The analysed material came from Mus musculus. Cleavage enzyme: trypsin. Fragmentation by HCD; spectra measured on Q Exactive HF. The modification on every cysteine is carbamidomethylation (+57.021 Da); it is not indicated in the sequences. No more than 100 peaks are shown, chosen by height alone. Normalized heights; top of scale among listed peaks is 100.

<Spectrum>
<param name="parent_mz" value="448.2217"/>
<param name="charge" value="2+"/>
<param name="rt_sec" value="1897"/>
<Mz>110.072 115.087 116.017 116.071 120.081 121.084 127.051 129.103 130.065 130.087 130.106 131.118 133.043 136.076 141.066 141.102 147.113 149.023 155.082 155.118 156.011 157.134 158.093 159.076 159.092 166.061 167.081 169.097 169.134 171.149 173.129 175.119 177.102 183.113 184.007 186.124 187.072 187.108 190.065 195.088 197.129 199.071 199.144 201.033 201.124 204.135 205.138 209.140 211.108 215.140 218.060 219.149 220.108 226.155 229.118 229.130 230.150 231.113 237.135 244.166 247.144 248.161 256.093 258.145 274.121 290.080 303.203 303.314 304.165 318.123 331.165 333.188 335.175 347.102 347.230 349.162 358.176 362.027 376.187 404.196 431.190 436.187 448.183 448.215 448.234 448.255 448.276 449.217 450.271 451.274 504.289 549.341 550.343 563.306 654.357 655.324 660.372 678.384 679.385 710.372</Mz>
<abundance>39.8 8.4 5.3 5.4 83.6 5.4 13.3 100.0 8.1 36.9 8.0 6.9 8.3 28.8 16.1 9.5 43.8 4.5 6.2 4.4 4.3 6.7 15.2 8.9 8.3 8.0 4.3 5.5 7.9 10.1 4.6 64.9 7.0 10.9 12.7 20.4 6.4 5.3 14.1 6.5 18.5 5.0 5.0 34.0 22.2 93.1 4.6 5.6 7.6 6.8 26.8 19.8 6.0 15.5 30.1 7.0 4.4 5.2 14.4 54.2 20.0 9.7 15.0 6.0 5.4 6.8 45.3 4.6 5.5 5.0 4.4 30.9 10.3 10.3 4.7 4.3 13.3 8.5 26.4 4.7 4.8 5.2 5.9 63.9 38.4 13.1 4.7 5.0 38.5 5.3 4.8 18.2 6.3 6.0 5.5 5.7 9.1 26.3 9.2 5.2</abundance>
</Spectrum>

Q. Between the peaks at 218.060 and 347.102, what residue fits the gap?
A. A residue mass of 129.043, that of glutamate (E), matches the observed gap of 129.042.

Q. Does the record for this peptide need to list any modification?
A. None to report.

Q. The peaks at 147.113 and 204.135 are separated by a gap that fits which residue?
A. The gap equals 57.022 and corresponds to glycine (G), which has a residue mass of 57.021.

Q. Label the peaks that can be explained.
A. y1-H2O at 129.103, y2 at 204.135, F immonium at 120.081, y3 at 303.203, y1 at 147.113, y4 at 450.271, y1-NH3 at 130.087, b2 at 218.060, int EVF at 376.187, y6 at 678.384, y2-H2O at 186.124, y5 at 549.341, a2 at 190.065, int EVF-H2O at 358.176, b3 at 347.102, y6 isotope at 679.385, y6-H2O at 660.372, C(cam) immonium at 133.043, y1-H2O isotope at 130.106, y5 isotope at 550.343, int FVG at 304.165, F immonium isotope at 121.084, y4 isotope at 451.274, y2-NH3 at 187.108, y2 isotope at 205.138

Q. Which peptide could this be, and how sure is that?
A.
1. GCEVFVGK	0.99

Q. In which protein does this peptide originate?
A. Probable RNA-binding protein 46 (Rbm46, P86049), residues 60 to 67 (other genes whose proteins hold it: 1).